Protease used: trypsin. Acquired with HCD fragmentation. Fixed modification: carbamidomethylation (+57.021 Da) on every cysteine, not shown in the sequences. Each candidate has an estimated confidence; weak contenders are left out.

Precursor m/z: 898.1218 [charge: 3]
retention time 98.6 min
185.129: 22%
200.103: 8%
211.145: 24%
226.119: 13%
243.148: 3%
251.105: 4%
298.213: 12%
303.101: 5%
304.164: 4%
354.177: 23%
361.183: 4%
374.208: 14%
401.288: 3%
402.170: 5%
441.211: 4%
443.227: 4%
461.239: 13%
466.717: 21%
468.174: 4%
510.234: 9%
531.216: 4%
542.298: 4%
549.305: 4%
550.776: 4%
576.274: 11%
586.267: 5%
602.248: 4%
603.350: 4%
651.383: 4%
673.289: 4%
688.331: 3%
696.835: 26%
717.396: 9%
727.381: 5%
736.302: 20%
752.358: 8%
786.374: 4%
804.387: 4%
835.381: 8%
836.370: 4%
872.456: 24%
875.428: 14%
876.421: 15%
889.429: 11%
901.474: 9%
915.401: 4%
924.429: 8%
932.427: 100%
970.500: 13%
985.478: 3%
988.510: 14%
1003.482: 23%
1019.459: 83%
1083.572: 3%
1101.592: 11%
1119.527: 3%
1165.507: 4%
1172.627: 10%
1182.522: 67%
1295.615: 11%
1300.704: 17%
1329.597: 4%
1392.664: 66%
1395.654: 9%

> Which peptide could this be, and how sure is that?
- ALLPQQSYSLAQPLYSPVCTNGER, firm, 99%

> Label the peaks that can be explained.
y2 +ER 304.164
y3 +G 361.183
y5 +TN 576.274
y6 +C 736.302
y7 +V 835.381
y8 +P 932.427
y8++ 466.717
y9 +S 1019.459
y9++ 510.234
y10 +Y 1182.522
y11 +L 1295.615
y12 +P 1392.664
y12++ 696.835
b2 +AL 185.129
b3 +L 298.213
b6 +PQQ 651.383
b8 +SY 901.474
b9 +S 988.510
b10 +L 1101.592
b11 +A 1172.627
b12 +Q 1300.704
y8-NH3 915.401
y10-NH3 1165.507
y13-NH3++ 752.358
b9-H2O 970.500
b10-H2O 1083.572
int. AQ 200.103
int. LP 211.145
int. PQ 226.119
int. SY 251.105
int. PQQ 354.177
int. PLY 374.208
int. PQQS 441.211
int. PLYS 461.239

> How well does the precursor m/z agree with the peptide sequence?
We calculate m/z 898.1182, so the error is +4.1 ppm.

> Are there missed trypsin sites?
The peptide contains none.